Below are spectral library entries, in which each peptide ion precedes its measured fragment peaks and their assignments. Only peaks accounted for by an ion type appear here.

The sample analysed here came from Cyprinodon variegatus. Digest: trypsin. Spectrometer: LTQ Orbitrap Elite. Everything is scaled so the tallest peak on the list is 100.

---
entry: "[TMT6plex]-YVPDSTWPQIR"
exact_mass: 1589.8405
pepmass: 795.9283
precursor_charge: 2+
msms:
  158.092: 9  # y1-17
  175.119: 18  # y1
  230.170: 100  # cleaved tag
  288.203: 8  # y2
  339.202: 10  # int(PQI)
  365.239: 33  # a1
  393.234: 70  # b1
  464.304: 12  # a2
  492.301: 31  # b2
  496.288: 22  # y4-17
  513.312: 14  # y4
  704.373: 11  # b4
  887.474: 30  # y7
  892.454: 13  # b6
  1099.546: 30  # y9
Posterior probability: 99%

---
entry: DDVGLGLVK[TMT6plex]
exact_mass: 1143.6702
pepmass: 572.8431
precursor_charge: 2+
msms:
  203.066: 11  # a2
  228.134: 8  # int(GLG)
  230.170: 68  # cleaved tag
  231.062: 34  # b2
  302.135: 6  # a3
  330.130: 12  # b3
  376.276: 100  # y1
  387.150: 10  # b4
  475.344: 64  # y2
  588.428: 12  # y3
  645.450: 55  # y4
  815.554: 17  # y6
Posterior probability: 99%